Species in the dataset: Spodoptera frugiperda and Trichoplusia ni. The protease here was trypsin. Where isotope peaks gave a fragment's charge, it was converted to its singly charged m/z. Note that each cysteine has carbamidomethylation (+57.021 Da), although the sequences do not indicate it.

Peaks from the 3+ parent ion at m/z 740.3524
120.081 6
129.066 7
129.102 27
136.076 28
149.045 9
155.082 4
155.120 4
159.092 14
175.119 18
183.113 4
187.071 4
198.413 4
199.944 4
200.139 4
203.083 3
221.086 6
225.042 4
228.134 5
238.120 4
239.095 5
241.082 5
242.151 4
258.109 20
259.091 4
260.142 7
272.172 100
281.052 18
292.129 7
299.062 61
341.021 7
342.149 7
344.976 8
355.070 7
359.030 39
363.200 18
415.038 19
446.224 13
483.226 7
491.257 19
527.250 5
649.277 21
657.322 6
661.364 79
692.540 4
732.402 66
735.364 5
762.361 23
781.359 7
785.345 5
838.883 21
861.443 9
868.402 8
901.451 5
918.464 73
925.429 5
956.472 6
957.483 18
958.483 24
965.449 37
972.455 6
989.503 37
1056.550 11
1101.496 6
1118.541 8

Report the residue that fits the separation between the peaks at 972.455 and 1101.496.
They sit 129.041 apart, and that matches glutamate (E) (residue mass 129.043).

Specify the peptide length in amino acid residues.
21 residues long.

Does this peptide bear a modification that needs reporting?
No modification to report.

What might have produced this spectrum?
MKWPGTAAEEEAGEAGLQSTR (0.99)

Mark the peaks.
159.092 (W immonium); 175.119 (y1); 242.151 (int. AGL); 258.109 (int. EAG); 260.142 (b2); 363.200 (y3); 446.224 (b3); 491.257 (y4); 527.250 (int. PGTAAE); 661.364 (y6); 732.402 (y7); 838.883 (y17++); 861.443 (y8); 901.451 (y9-NH3); 918.464 (y9); 972.455 (b9); 989.503 (y10); 1101.496 (b10); 1118.541 (y11)

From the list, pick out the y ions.
y1, y3, y4, y6, y7, y8, y9, y10, y11 and y17.